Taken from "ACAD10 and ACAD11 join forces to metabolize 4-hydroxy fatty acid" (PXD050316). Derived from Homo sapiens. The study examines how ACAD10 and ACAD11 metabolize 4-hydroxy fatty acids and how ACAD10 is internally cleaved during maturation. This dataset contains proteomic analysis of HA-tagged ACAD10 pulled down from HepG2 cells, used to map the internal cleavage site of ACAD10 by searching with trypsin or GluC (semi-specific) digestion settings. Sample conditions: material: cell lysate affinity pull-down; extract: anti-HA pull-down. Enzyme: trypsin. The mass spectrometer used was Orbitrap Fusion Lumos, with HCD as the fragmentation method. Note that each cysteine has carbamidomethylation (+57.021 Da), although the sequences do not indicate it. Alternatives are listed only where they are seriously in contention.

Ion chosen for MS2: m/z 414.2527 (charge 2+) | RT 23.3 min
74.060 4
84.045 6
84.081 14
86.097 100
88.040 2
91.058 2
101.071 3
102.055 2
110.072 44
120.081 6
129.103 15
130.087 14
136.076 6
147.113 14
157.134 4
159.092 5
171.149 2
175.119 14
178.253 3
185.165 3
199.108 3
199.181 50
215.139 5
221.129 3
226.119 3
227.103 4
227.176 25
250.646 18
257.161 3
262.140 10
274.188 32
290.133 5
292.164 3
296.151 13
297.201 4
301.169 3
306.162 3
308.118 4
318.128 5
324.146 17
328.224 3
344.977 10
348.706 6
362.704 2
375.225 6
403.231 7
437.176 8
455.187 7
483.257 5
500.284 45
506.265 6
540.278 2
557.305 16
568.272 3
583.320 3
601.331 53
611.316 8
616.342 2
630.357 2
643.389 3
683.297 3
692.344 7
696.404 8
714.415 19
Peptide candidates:
#1 ILTPEVR (secure, 99%)
Monoisotopic mass: 826.4913 Da; Explained intensity: 59%; Cleavages seen: 6 of 6; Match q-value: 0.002; Taxon: Homo sapiens
Labelled peaks:
m/z 74.060: imm T
m/z 84.045: imm E-H2O
m/z 86.097: imm L/I
m/z 102.055: imm E
m/z 175.119: y1
m/z 199.108: int TP
m/z 199.181: a2
m/z 215.139: int LT
m/z 227.103: int PE
m/z 227.176: b2
m/z 250.646: y4^2
m/z 257.161: y2-NH3
m/z 274.188: y2
m/z 292.164: y5-H2O^2
m/z 301.169: y5^2
m/z 328.224: b3
m/z 348.706: y6-H2O^2
m/z 403.231: y3
m/z 483.257: y4-NH3
m/z 500.284: y4
m/z 583.320: y5-H2O
m/z 601.331: y5
m/z 696.404: y6-H2O
m/z 714.415: y6